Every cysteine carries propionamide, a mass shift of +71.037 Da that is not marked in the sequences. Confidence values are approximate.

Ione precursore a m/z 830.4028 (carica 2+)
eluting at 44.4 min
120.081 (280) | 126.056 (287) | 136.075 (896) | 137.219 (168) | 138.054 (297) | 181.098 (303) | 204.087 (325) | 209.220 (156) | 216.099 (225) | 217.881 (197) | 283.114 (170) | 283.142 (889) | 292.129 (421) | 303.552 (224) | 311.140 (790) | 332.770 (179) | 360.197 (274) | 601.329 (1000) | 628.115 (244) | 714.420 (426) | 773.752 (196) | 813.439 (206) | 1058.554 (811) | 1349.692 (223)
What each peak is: 601.329 = y6 | 136.075 = imm(Y) | 283.142 = a2 | 1058.554 = y10 | 311.140 = b2 | 714.420 = y7 | 292.129 = YQ internal | 120.081 = imm(F) | 216.099 = QS internal | 1349.692 = y12
Leading candidate: FYYQSQELPNGSVK (0.90)
Modified residues: none
Elemental formula: C76H110N18O24
Monoisotopic mass: 1658.7940 Da
Explained intensity: 65%
Protein's organism: Bos taurus
Neutral mass: 1658.791 Da

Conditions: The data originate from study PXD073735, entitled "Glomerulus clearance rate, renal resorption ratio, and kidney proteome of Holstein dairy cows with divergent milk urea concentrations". Derived from Bos taurus. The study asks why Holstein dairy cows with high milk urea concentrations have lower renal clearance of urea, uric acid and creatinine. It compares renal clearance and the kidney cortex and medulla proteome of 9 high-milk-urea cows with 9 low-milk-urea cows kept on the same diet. Protein cleavage by trypsin. The data come from Q Exactive HF.